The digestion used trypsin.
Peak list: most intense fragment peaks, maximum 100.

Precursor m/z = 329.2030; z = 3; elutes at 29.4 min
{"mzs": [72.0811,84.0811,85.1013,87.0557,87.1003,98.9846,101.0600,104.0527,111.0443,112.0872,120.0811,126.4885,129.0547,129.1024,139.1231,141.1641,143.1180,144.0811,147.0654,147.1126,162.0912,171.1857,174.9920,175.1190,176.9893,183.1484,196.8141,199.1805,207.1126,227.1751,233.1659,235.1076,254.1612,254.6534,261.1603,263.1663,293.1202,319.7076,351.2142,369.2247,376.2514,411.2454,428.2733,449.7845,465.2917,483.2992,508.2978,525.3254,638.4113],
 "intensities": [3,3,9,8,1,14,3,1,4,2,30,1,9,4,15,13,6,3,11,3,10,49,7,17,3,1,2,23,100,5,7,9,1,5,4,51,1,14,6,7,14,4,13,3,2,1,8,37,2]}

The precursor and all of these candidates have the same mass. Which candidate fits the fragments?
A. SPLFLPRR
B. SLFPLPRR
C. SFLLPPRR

C

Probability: 0.99
Fragment assignments:
  112.0872 imm. R-NH3
  120.0811 imm. F
  175.1190 y1
  199.1805 int(LL-CO)
  207.1126 a2
  227.1751 int(LL)
  233.1659 int(FL-CO)
  235.1076 b2
  254.1612 int(PR)
  254.6534 y4-NH3++
  261.1603 int(FL)
  263.1663 y4++
  319.7076 y5++
  351.2142 int(PPR)
  376.2514 y6++
  411.2454 y3-NH3
  428.2733 y3
  449.7845 y7++
  508.2978 y4-NH3
  525.3254 y4
  638.4113 y5